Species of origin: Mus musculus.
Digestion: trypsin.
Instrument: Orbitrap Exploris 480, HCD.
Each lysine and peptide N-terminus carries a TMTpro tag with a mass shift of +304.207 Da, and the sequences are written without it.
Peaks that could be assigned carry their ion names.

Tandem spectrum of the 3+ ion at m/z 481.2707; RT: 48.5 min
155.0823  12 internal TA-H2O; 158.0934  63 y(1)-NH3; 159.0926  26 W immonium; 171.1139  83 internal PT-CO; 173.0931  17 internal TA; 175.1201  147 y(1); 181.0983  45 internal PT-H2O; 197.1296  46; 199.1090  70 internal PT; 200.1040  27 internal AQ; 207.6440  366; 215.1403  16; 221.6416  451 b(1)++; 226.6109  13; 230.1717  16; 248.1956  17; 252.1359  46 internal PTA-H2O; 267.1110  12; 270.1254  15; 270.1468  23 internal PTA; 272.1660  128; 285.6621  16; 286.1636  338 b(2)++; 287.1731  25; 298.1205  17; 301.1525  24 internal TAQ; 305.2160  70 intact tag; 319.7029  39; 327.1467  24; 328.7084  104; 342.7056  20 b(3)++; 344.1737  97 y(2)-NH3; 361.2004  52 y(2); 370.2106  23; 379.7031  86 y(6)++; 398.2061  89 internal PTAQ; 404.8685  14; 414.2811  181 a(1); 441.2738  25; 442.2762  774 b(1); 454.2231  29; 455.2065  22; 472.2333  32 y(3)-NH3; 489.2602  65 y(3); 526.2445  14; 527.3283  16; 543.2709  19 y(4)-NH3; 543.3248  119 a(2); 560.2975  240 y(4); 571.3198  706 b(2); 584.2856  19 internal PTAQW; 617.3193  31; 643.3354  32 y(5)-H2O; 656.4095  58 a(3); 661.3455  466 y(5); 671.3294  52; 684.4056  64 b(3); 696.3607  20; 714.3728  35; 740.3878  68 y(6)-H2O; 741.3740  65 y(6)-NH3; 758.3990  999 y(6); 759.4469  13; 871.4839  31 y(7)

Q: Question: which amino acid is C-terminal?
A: Residue: arginine (R).

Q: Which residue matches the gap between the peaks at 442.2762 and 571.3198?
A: Delta = 129.0436; match: glutamate (E) (residue mass 129.0426).

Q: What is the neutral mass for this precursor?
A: In daltons, 1440.790, from (m/z − 1.00728) × 3.

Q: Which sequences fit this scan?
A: HEIPTAQWR (almost certain, 99%)

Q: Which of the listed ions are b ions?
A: b1, b2 and b3.

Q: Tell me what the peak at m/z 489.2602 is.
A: At m/z 489.2602: y(3), corresponding to the last 3 residues (QWR), charge 1+.

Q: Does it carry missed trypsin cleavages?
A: No, none.